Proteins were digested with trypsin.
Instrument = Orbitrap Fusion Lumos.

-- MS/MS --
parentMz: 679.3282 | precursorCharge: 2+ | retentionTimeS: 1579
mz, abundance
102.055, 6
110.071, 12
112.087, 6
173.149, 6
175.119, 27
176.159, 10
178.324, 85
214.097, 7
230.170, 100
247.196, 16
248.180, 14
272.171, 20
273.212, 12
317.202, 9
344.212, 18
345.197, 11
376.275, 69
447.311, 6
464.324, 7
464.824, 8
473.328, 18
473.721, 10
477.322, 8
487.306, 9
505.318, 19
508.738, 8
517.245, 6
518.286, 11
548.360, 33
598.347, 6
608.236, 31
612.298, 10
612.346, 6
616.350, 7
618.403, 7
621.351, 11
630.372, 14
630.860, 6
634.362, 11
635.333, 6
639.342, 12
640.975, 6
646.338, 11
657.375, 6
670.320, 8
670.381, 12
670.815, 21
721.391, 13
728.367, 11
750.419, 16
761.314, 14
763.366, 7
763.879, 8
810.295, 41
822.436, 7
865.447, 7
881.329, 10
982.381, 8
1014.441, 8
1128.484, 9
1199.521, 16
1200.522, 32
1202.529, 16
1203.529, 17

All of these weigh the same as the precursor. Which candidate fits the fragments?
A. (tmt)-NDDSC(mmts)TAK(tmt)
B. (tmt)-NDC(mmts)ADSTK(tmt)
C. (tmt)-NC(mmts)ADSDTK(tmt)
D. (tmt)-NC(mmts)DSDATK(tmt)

Answer: D, (tmt)-NC(mmts)DSDATK(tmt). Ion types: b and y; matched: 7 for A, 8 for B, 7 for C and 11 for D.

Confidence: 0.99
Fragment annotation: 230.170 (whole tag); 376.275 (y1); 810.295 (b5); 548.360 (y3); 608.236 (b3); 670.815 (p-NH3++); 344.212 (b1); 750.419 (y5); 881.329 (b6); 477.322 (y2); 670.320 (p-H2O++); 982.381 (b7); 1014.441 (y7); 865.447 (y6)